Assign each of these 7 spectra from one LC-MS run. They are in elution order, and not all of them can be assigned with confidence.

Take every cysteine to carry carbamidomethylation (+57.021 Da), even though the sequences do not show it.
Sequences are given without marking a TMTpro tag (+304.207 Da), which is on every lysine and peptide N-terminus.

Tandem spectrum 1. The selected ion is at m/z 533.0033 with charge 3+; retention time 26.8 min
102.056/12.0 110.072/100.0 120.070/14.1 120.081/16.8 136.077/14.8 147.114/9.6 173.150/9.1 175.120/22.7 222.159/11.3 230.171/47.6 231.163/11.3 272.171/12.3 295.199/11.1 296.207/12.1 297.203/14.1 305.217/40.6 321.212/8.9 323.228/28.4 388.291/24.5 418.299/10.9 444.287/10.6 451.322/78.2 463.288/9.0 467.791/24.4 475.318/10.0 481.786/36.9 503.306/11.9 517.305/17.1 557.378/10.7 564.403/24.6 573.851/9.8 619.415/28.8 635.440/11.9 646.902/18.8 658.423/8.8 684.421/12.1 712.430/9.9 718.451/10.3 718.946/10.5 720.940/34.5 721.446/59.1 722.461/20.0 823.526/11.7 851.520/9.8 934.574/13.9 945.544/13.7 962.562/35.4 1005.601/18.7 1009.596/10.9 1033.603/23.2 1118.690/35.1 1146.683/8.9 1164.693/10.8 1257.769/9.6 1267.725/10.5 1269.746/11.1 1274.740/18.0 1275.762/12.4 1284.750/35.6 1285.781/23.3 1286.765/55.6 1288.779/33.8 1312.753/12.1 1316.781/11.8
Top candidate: RITASEALK
Assignment confidence: 0.60
Fragment matches: 451.32: y1, 305.22: intact tag, 481.79: b6^2, 962.56: b6, 1118.69: y8-H2O, 564.40: y2, 1033.60: b7, 1005.60: y7-H2O, 517.31: b7^2, 934.57: a6, 945.54: b6-NH3, 102.06: immonium E, 503.31: y7-H2O^2, 635.44: y3, 231.16: b1^2, 557.38: b2-NH3, 851.52: y5, 573.85: b8^2, 1146.68: b8, 658.42: b3-NH3

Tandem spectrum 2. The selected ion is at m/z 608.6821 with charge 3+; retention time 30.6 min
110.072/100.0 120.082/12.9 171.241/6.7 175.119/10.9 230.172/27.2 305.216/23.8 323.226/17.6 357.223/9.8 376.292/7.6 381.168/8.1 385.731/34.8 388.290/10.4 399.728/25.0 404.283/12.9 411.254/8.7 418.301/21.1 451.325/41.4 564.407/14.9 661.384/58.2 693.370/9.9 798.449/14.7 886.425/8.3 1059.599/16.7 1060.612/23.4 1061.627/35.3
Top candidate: IQDHFNSNIK
Assignment confidence: 0.85
Elemental formula: C69[13C]14H132N18[15N]4O23
Monoisotopic mass: 1823.0187 Da
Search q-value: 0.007
Fragment matches: 110.07: immonium H, 661.38: b3, 451.33: y1, 399.73: b4^2, 305.22: intact tag, 418.30: b1, 564.41: y2, 798.45: b4, 120.08: immonium F

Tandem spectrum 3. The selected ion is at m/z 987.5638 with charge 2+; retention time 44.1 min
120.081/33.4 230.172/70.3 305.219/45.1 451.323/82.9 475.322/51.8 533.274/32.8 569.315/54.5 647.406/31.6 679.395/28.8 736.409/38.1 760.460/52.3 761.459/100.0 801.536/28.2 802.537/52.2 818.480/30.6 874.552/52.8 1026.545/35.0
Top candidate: no confident match

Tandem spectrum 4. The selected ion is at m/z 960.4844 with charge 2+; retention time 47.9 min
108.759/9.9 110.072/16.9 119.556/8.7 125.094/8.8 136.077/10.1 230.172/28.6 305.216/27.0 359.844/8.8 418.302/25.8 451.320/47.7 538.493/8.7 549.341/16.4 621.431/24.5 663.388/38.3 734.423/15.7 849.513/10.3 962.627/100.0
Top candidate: no peptide assigned

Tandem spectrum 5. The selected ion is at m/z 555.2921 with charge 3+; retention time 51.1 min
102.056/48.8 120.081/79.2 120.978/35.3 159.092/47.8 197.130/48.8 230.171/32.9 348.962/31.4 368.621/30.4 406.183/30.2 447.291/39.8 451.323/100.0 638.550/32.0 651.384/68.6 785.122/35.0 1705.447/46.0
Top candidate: none found

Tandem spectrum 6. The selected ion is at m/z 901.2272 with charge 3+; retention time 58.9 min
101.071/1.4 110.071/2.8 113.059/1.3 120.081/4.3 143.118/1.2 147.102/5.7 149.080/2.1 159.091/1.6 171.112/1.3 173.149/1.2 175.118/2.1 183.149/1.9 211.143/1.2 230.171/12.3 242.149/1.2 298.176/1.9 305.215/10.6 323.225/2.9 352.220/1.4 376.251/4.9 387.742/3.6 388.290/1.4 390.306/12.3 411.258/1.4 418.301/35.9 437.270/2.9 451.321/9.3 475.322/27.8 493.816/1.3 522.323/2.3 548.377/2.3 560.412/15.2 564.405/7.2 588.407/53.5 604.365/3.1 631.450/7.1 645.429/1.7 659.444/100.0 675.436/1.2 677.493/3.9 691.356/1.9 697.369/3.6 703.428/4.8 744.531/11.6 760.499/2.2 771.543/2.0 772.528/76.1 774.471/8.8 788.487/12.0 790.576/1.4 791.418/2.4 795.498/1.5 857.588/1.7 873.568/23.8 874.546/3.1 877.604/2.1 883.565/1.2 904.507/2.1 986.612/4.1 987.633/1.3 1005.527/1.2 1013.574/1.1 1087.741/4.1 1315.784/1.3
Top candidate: not identified

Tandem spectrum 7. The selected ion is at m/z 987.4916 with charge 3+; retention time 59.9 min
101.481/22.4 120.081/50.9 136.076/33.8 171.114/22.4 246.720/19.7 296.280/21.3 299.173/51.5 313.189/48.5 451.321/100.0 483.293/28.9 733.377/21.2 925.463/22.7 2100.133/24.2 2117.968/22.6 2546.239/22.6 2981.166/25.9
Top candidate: unassigned

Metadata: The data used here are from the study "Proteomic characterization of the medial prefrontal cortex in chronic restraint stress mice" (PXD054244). Organism: Mus musculus. Sample conditions: material: medial prefrontal cortex. The digestion used trypsin. Mass spectrometer: Orbitrap Fusion Lumos.